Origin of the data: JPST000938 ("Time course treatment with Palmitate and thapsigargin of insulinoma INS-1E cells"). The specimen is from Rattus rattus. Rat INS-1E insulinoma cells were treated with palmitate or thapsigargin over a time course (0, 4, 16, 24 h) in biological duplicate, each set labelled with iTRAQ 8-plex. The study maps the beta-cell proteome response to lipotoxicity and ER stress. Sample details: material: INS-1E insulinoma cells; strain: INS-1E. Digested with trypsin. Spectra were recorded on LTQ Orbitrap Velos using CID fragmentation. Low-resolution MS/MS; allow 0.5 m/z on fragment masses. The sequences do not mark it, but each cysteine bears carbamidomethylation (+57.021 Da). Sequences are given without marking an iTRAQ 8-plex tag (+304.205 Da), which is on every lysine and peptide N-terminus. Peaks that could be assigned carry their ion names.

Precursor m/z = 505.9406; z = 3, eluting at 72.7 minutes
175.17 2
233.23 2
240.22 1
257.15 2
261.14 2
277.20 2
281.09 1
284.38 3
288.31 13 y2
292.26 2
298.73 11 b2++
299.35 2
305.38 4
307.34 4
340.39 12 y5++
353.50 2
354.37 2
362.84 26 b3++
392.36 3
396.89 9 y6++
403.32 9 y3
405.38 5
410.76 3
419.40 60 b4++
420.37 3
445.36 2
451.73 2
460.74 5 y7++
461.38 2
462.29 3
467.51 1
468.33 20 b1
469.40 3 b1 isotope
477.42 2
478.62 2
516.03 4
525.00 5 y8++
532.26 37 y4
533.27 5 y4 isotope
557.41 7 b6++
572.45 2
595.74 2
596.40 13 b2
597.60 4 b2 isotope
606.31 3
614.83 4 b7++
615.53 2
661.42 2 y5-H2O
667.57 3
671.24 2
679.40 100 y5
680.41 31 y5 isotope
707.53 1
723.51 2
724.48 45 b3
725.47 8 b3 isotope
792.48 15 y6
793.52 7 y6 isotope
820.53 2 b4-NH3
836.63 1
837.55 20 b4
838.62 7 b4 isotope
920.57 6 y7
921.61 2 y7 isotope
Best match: YQQLFEDIR
Confidence: 0.99
Alternatives: -
Elemental formula: C62[13C]7H106N17[15N]O20 | Matched intensity: 86% | Cleavages seen: 7 of 8 | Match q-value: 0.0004 | Protein: DNA replication licensing factor MCM4 (Mcm4, A6JSR9) | Protein positions: 819-827 | Observed mass: 1514.800 Da | Stretches of unproven order: I8-R9